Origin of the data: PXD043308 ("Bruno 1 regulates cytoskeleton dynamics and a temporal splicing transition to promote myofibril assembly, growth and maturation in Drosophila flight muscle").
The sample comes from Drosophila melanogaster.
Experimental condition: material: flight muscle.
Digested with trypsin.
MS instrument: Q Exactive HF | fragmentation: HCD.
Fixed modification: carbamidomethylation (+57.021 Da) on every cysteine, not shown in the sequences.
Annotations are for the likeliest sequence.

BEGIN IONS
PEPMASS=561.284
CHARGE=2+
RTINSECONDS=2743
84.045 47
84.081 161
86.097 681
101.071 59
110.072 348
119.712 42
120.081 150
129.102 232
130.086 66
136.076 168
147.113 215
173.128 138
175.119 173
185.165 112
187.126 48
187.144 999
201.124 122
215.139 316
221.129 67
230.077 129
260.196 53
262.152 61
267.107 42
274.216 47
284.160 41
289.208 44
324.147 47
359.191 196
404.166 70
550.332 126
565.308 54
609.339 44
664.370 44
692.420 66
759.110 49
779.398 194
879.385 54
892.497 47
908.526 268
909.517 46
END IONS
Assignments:
* 175.12 = y1 +R
* 565.31 = y4 +YQV
* 664.37 = y5 +V
* 779.40 = y6 +D
* 892.50 = y7 +I
* 230.08 = b2 +ND
* 84.05 = Imm-Q-17
* 86.10 = Imm-L/I
* 101.07 = Imm-Q
* 136.08 = Imm-Y
Candidate peptides:
#1 NDIDVYQVR, 0.99
Modifications: none | Monoisotopic mass: 1120.5513 Da | Intensity explained: 27% | Bond coverage: 5 of 8 | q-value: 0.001 | From protein: 26S proteasome non-ATPase regulatory subunit 9 (CG9588, Q9VFS8) | Position in protein: 53-61 | Protein's organism: Drosophila melanogaster | Precursor neutral mass: 1120.553 Da